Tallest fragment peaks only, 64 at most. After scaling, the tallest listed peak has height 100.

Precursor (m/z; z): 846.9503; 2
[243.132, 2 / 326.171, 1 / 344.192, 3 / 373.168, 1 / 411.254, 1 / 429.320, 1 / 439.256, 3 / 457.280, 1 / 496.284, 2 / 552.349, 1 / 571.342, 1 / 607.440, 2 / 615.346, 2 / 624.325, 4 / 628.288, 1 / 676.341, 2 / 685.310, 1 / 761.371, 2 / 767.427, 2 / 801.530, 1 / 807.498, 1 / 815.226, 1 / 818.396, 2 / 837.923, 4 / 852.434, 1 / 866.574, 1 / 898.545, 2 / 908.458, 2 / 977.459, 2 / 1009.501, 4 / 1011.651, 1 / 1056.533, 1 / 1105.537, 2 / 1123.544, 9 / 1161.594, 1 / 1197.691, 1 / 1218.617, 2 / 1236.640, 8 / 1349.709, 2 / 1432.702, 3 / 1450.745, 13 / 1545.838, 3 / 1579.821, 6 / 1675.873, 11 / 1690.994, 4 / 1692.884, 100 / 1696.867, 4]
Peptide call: IETIINTFHQYSVK
Confidence in the match: 0.99
Close rivals: nothing close
Modified residues: none; Elemental formula: C78H121N19O23; Theoretical neutral mass: 1691.8883 Da; Explained intensity: 73%; Bond coverage: 9 of 13; Neutral mass: 1691.886 Da; Termini: one end was not made by the enzyme; Residues the ladder does not order: F8-H9, Y11-K14
Fragment ions: 243.132 is b2, 326.171 is b3-H2O, 439.256 is b4-H2O, 496.284 is y4, 552.349 is b5-H2O, 624.325 is y5, 767.427 is b7-H2O, 837.923 is p-H2O 2+, 908.458 is y7, 1009.501 is y8, 1105.537 is y9-H2O, 1123.544 is y9, 1218.617 is y10-H2O, 1236.640 is y10, 1349.709 is y11, 1450.745 is y12, 1579.821 is y13, 1692.884 is p

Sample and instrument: The sample comes from Homo sapiens. Recorded for this sample: material: esophageal biopsy. Digestion was done with trypsin. The peptides were measured on timsTOF Pro 2.